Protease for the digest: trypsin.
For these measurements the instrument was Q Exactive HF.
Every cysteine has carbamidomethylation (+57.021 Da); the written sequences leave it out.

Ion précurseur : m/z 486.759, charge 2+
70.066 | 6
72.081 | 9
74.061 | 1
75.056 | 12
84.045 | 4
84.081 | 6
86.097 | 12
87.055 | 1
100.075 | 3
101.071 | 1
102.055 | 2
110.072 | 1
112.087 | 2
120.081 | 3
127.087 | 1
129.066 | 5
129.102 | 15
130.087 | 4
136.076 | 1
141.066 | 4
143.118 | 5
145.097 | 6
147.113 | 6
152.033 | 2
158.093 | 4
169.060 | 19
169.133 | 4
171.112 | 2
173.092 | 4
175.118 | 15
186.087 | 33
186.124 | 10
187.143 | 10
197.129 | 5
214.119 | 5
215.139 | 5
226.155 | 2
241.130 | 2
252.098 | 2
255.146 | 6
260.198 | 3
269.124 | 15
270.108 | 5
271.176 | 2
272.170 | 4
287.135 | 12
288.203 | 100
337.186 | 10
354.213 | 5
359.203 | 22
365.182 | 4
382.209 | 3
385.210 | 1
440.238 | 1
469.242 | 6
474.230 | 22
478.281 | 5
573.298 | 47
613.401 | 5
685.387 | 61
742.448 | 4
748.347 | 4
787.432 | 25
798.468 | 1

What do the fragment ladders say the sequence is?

For the precursor at m/z 486.759 in charge state 2+, the neutral mass is 971.503 Da.

Series: y; read from: C-terminus; start: water plus a proton (19.018):
y1 175.118: +156.100 = R
y2 272.170: +97.052 = P
y3 359.203: +87.033 = S
y4 474.230: +115.027 = D
y5 573.298: +99.068 = V
y7 787.432: +214.134 = a mass that would fit L/I + T
The last y ion falls 185.08 short of MH+, which corresponds to a mass that would fit A + N, or G + Q

Reading the b ions from the N-terminus, with a proton (1.007) as the start:
b2 186.087: +185.080 = a mass that would fit A + N, or G + Q
b3 287.135: +101.048 = T

b 287.135 plus y 573.298 differs from the neutral mass plus two protons by 113.09 = L/I

Reading, N- to C-terminus: {185.080}TLVDSPR (unresolved stretches are given as masses). Mass does not tell L from I, so L stands for either.

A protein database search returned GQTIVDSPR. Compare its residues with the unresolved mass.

Gap 185.080 -> GQ (185.080)
Calculated mass 971.504 Da; observed 971.503 Da.

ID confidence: 99%
Peak labels: y5 = 573.298 | b2 = 186.087 | y7 = 787.432 | y3 = 359.203 | y4 = 474.230 | b2-NH3 = 169.060 | b3-H2O = 269.124 | y1 = 175.118 | L/I immonium = 86.097 | b3 = 287.135 | int(TI-CO) = 187.143 | V immonium = 72.081 | P immonium = 70.066 | y2-NH3 = 255.146 | int(TI) = 215.139 | int(TI-H2O) = 197.129 | b3-NH3 = 270.108 | Q-NH3 immonium = 84.045 | a2 = 158.093 | y2 = 272.170 | b4-H2O = 382.209 | R-NH3 immonium = 112.087 | T immonium = 74.061 | y7-H2O(2+) = 385.210 | Q immonium = 101.071